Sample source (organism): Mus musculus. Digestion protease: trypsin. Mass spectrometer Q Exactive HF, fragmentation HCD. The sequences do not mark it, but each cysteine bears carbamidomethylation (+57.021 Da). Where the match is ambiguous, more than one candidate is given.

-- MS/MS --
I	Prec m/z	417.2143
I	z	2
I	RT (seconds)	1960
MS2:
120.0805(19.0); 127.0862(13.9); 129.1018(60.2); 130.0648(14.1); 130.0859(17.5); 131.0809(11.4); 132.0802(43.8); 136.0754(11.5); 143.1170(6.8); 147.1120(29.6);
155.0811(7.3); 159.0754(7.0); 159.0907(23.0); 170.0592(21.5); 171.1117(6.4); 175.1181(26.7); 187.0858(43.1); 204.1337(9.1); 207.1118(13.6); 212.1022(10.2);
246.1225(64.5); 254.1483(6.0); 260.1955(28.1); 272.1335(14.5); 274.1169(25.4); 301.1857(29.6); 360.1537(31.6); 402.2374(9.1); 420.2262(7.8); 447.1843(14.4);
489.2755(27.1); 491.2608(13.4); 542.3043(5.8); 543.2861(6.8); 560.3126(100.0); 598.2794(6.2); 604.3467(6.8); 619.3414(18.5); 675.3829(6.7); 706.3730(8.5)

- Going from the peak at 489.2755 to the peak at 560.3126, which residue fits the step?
  The spacing comes out at 71.0371. That corresponds to alanine (A), residue mass 71.0371.

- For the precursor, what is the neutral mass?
  832.414 Da, found by subtracting 1.00728 from the m/z and multiplying the difference by 2.

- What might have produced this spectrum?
  SWASINR 90%

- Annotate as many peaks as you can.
  175.12 y1, 489.28 y4, 560.31 y5, 274.12 b2, 272.13 y2-NH3, 542.30 y5-H2O, 543.29 y5-NH3, 246.12 a2, 159.09 immonium W
Probable second peptide in the scan: ASALACLK (2+), giving 147.11 y1, 159.08 b2, 260.20 y2, 420.23 y3, 491.26 y4, 604.35 y5, 675.38 y6